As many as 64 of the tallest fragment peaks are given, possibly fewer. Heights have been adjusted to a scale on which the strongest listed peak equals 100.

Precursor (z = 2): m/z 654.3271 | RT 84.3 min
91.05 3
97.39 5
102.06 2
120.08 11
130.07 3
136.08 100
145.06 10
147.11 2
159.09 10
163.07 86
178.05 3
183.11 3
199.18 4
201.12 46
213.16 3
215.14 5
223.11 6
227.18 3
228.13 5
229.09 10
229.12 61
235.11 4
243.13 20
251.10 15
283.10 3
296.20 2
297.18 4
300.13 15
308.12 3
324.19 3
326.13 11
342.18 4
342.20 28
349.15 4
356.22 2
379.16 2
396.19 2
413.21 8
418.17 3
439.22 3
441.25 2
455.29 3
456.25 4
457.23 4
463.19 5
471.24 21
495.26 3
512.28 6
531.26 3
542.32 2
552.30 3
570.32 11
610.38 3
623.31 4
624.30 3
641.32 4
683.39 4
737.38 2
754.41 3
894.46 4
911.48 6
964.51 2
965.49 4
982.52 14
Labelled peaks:
mz,ion
163.07,y2+
326.13,y3+
229.12,b2+
342.20,b3+
471.24,b4+
570.32,b5+
683.39,b6+
911.48,b8+
982.52,b9+
145.06,y2-H2O+
308.12,y3-H2O+
379.16,y4-H2O+
324.19,b3-H2O+
552.30,b5-H2O+
894.46,b8-NH3+
964.51,b9-H2O+
965.49,b9-NH3+
201.12,a2+
542.32,a5+
199.18,internal LL-CO
213.16,internal VL
215.14,internal LE-CO
223.11,internal YS-CO
227.18,internal LL
228.13,internal LN
229.09,internal NN
235.11,internal AY
243.13,internal LE
251.10,internal YS
300.13,internal NNA
342.18,internal LNN
349.15,internal NAY
356.22,internal LLE
413.21,internal LNNA
441.25,internal VLNN
455.29,internal LLEV
456.25,internal EVLN
463.19,internal NNAY
102.06,immonium E
136.08,immonium Y
Likeliest peptide: DLLEVLNNAYSG
Assignment confidence: secure, 99%
Also possible: none
PTMs: none
Elemental formula: C57H90N14O21
Theoretical neutral mass: 1306.6405 Da
Mass error: -0.6 ppm
Matched intensity: 86%
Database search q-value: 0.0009
Peptide ends: one end was not made by the enzyme
Order not shown by the fragments: D1-L2, S11-G12

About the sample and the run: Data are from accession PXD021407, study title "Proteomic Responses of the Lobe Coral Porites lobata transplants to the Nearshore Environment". The sample was sourced from Porites lobata. Reciprocal transplant experiment with lobe coral colonies from a polluted nearshore site and a less polluted offshore site, testing whether the populations are locally adapted. Fragments of three colonies per population were back- or cross-transplanted for 30 days (4 origin-by-site treatments) and the coral host proteome was compared. Coral host S9 fraction in 6 M urea, centrifuged to remove zooxanthellae; reduced, alkylated, trypsin-digested; nanoLC C18 (5-35% acetonitrile, 90 min) on Q Exactive, top-20 DDA, triplicate injections, QC every 5th injection. The peptides come from proteins digested with trypsin. Which instrument and fragmentation? Q Exactive and HCD.